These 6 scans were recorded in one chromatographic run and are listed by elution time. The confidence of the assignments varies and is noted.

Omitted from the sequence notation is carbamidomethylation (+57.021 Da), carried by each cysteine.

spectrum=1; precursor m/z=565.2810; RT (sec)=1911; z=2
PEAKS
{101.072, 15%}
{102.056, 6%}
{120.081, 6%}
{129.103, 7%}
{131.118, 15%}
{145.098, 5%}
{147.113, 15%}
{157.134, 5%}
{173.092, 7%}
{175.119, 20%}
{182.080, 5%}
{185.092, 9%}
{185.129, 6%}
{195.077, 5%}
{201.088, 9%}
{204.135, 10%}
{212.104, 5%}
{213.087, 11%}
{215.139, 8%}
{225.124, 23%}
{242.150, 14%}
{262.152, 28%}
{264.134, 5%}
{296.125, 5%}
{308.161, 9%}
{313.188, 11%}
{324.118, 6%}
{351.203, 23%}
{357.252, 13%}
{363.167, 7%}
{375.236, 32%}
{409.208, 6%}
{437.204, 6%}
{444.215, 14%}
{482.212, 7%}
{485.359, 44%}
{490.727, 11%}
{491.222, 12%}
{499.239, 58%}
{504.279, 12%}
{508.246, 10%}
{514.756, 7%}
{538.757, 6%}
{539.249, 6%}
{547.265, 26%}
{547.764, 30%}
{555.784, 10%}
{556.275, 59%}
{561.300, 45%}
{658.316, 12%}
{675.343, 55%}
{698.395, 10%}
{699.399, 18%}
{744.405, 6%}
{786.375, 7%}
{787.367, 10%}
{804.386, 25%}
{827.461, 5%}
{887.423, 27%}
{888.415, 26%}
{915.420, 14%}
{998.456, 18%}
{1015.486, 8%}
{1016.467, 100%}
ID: LQ(-nh3)TENGELSR, 0.45
Assignments:
102.06,imm(E)
175.12,y1
185.09,int(Q(-nh3)T-CO)
195.08,int(Q(-nh3)T-H2O)
213.09,int(Q(-nh3)T)
225.12,b2
262.15,y2
308.16,b3-H2O
375.24,y3
437.20,b4-H2O
444.22,y8-H2O^2+
504.28,y4
556.28,precursor-H2O^2+
561.30,y5
658.32,y6-NH3
675.34,y6
786.38,y7-H2O
787.37,y7-NH3
804.39,y7
887.42,y8-H2O
888.42,y8-NH3
998.46,y9-H2O
1016.47,y9

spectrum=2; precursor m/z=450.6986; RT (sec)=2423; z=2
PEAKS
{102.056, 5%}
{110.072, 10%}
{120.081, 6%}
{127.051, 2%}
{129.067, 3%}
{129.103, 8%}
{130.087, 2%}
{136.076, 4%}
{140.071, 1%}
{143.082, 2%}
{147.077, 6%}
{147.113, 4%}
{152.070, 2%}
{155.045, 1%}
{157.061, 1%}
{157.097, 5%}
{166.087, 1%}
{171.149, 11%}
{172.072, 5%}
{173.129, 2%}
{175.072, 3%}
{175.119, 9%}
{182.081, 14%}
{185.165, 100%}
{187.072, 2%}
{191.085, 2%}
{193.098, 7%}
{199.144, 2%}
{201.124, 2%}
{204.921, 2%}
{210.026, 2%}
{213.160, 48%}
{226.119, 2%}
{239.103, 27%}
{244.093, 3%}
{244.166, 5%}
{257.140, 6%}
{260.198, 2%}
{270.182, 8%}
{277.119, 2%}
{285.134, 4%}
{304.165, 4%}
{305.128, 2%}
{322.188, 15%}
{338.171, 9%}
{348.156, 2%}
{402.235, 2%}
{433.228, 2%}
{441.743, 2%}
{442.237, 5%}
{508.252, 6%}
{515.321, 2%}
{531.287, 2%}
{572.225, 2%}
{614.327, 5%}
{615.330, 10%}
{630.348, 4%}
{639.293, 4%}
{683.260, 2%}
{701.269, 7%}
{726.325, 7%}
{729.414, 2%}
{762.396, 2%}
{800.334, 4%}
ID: SSSMADFR, 0.80
Assignments:
120.08,imm(F)
147.08,a2
157.06,b2-H2O
175.07,b2
175.12,y1
244.09,b3-H2O
322.19,y2
508.25,y4
639.29,y5
726.33,y6

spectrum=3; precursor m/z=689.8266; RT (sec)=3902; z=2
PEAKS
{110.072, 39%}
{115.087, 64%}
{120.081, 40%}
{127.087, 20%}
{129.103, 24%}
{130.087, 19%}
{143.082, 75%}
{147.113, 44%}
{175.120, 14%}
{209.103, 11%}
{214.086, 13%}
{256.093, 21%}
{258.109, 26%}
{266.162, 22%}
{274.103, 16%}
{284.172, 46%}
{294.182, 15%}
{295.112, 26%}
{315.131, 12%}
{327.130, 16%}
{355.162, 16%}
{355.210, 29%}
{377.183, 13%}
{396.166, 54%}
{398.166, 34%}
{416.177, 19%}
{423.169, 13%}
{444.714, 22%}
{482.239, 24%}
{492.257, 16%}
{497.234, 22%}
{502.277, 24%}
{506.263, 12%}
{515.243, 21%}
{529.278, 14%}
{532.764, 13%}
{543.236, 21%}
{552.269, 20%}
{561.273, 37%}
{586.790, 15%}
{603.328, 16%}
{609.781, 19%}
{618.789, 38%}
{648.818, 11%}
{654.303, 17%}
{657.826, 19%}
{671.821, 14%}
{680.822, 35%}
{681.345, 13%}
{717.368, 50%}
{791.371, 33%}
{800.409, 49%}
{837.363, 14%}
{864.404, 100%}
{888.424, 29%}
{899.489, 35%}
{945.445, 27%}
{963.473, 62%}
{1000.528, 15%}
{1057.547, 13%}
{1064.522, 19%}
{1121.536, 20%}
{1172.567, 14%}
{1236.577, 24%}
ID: AADGTVM(ox)NTFAHK, 0.99
Assignments:
110.07,imm(H)
115.09,a2
120.08,imm(F)
129.10,y1-H2O
130.09,y1-NH3
143.08,b2
147.11,y1
209.10,int(AH)
256.09,int(DGT-H2O)
258.11,b3
266.16,y2-H2O
274.10,int(DGT)
284.17,y2
315.13,b4
355.21,y3
398.17,b5-H2O
416.18,b5
482.24,y8^2+
497.23,b6-H2O
502.28,y4
515.24,b6
529.28,y10-CH4SO^2+
532.76,y9^2+
552.27,y10-H2O^2+
561.27,y10^2+
586.79,y11-CH4SO^2+
603.33,y5
609.78,y11-H2O^2+
618.79,y11^2+
654.30,y12^2+
657.83,precursor-CH4SO^2+
680.82,precursor-H2O^2+
717.37,y6
800.41,y7-CH4SO
864.40,y7
963.47,y8
1000.53,y9-CH4SO
1057.55,y10-CH4SO
1064.52,y9
1121.54,y10
1172.57,y11-CH4SO
1236.58,y11

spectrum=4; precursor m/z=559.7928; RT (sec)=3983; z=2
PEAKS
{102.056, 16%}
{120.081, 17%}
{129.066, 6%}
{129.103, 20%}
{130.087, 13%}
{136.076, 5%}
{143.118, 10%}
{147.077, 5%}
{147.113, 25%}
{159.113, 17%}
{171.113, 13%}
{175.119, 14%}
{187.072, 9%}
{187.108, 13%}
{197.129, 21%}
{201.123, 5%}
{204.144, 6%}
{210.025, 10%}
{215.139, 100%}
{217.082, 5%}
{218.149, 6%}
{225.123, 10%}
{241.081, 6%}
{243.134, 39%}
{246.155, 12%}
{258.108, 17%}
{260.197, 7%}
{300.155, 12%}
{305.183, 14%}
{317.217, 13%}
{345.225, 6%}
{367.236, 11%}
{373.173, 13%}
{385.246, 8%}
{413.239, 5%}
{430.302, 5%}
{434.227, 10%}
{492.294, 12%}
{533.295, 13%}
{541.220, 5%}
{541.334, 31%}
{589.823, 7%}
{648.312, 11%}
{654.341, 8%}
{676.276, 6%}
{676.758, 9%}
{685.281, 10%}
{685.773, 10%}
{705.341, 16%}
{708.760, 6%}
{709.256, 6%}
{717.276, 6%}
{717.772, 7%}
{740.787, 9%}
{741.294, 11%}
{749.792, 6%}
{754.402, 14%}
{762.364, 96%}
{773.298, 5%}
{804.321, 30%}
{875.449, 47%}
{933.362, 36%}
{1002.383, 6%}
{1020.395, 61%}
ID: EIIGGDVEGTK at M+1, 0.99
Assignments:
102.06,a1
129.10,y1-H2O
130.09,y1-NH3
143.12,int(IG-CO)
147.11,y1
171.11,int(IG)
187.07,int(EG)
215.14,a2
225.12,b2-H2O
243.13,b2
305.18,y3
373.17,y8-NH3^2+
385.25,a4
413.24,b4
434.23,y4
533.30,y5
705.34,y7
762.36,y8
875.45,y9

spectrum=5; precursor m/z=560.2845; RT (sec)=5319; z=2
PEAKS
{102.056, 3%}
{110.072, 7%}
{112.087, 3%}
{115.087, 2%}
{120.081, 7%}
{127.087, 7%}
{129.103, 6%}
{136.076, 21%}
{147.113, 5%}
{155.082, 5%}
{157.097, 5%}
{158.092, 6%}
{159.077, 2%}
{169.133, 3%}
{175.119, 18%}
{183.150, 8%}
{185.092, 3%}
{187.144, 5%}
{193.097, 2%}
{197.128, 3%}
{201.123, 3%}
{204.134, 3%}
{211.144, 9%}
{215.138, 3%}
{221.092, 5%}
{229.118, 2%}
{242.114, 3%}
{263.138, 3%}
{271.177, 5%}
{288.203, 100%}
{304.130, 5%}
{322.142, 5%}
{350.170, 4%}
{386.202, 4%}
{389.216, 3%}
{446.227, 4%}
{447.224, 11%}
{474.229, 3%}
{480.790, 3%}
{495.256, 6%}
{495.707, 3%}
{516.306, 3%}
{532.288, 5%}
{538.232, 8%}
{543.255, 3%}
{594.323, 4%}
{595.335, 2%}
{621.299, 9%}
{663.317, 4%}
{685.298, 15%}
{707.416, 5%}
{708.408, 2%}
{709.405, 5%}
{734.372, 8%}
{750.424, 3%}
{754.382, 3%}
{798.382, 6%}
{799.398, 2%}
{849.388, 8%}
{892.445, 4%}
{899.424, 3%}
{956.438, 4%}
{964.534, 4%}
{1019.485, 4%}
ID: VEHIEW(kyn)FR, 0.40
Assignments:
102.06,imm(E)
110.07,imm(H)
112.09,imm(R-NH3)
120.08,imm(F)
158.09,y1-NH3
175.12,y1
201.12,a2
229.12,b2
446.23,y6^2+
754.38,y5
798.38,b6

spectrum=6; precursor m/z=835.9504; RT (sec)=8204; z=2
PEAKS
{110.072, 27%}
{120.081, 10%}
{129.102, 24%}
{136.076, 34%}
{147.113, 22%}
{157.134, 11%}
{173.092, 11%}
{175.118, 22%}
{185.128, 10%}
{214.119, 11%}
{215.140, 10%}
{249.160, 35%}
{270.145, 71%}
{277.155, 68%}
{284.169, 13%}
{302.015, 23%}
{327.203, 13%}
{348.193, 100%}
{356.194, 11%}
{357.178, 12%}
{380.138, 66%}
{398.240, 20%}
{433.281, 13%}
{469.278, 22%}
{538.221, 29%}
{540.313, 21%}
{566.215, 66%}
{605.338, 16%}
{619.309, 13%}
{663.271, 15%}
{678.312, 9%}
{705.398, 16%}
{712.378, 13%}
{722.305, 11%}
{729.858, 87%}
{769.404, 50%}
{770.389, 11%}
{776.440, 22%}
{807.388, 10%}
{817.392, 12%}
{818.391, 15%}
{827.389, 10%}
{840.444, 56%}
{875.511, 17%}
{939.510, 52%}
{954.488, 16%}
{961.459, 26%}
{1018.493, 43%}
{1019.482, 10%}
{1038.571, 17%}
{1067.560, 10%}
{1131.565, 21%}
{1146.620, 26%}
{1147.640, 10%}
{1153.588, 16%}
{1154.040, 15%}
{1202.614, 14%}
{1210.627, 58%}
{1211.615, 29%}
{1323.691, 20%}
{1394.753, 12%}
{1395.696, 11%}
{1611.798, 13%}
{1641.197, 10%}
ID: IYAIGDVVAGPM(ox)LAHK, 0.85 or IYAIGDVVAGP(ox)MLAHK, 0.10
The fragments leave the site open.
Assignments (first sequence):
110.07,imm(H)
129.10,y1-H2O
136.08,imm(Y)
147.11,y1
249.16,a2
277.16,b2
284.17,y2
327.20,int(VVAG)
348.19,b3
357.18,int(AIGD)
712.38,y6
769.40,y7
770.39,y15-H2O^2+
776.44,y8-CH4SO
840.44,y8
875.51,y9-CH4SO
939.51,y9
1038.57,y10
1153.59,y11
1210.63,y12
1323.69,y13
1394.75,y14

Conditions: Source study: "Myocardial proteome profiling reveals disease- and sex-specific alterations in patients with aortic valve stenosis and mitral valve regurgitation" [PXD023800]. The sample was obtained from Homo sapiens. Left ventricular myocardial biopsies from patients with aortic valve stenosis, mitral valve regurgitation and healthy donor hearts were profiled by label-free proteomics to find disease- and sex-specific protein changes. Individual samples were measured on an Orbitrap Fusion, and a pooled reference peptide mix from all groups was measured on a Q Exactive HF-X. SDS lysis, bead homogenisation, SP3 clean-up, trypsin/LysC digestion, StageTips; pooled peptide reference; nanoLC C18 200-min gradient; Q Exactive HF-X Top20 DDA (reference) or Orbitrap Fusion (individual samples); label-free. Sample conditions: run type: pooled QC; method: Q Exactive HF-X, label-free data-dependent acquisition, unfractionated. Protease for the digest: trypsin. The experiment used HCD for fragmentation.